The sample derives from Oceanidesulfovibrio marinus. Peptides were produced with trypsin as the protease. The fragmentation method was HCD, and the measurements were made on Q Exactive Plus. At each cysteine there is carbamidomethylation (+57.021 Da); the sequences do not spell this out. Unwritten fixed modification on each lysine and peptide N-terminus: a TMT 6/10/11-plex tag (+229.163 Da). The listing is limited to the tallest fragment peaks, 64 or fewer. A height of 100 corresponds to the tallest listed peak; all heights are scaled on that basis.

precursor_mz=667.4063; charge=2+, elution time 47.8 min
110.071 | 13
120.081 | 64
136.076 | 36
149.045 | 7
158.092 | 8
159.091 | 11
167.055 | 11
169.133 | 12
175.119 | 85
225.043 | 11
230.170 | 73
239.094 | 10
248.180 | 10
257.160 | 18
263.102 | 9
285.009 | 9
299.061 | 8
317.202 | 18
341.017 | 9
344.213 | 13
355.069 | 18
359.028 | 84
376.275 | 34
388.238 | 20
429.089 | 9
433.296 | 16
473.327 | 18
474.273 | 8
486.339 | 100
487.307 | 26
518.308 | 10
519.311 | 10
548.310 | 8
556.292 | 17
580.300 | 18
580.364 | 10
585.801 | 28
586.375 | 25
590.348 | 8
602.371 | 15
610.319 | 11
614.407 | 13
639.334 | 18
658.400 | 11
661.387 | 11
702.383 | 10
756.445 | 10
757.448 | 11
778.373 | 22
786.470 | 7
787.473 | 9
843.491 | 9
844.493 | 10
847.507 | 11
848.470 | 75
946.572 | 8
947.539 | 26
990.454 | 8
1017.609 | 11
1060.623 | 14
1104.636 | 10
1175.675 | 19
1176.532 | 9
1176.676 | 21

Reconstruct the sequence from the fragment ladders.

From precursor m/z 667.4063 and charge 2+, the neutral mass comes to 1332.798 Da.

y ions, from the C-terminus, starting at water plus a proton (19.018):
y1 175.119: +156.101 = R
y? 486.339: +311.220 = a stretch of undetermined residues
y? 847.507: +361.168 = a stretch of undetermined residues
y? 946.572: +99.065 = V
y? 1017.609: +71.037 = A
Gap between the last y ion and the whole peptide (MH+): 316.20 = S with the terminal +229.16

b series | from N-terminus | start H+ (1.007):
b1 317.202: +316.195 = S with the terminal +229.16
b2 388.238: +71.036 = A
b3 487.307: +99.069 = V
b4 586.375: +99.068 = V
b6 848.470: +262.095 = a gap (could be D + F, or M + M, in either order)
b7 947.539: +99.069 = V
b8 1060.623: +113.084 = L/I
Mass difference, last b ion to MH+ minus H2O: 255.17 = a gap (could be R + V, in either order)

Across the two ladders, b 1060.623 to the complement of y 175.119: 99.07 = V

Partial sequence: SAVV<262.095>VLVR. L is written for L/I.

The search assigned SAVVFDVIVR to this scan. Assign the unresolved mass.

FD accounts for the 262.095 gap (calc. 262.095).
Calculated mass 1332.797 Da; observed 1332.798 Da.

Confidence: very high
Interpreted peaks: y4 at 486.339, y1 at 175.119, b6 at 848.470, cleaved tag at 230.170, Imm-F at 120.081, b3 at 487.307, b7 at 947.539, b4 at 586.375, b2 at 388.238, b1 at 317.202, y2-NH3 at 257.160, b8 at 1060.623, y7 at 847.507, p-H2O²⁺ at 658.400, y9 at 1017.609, FD internal at 263.102, y1-NH3 at 158.092, y8 at 946.572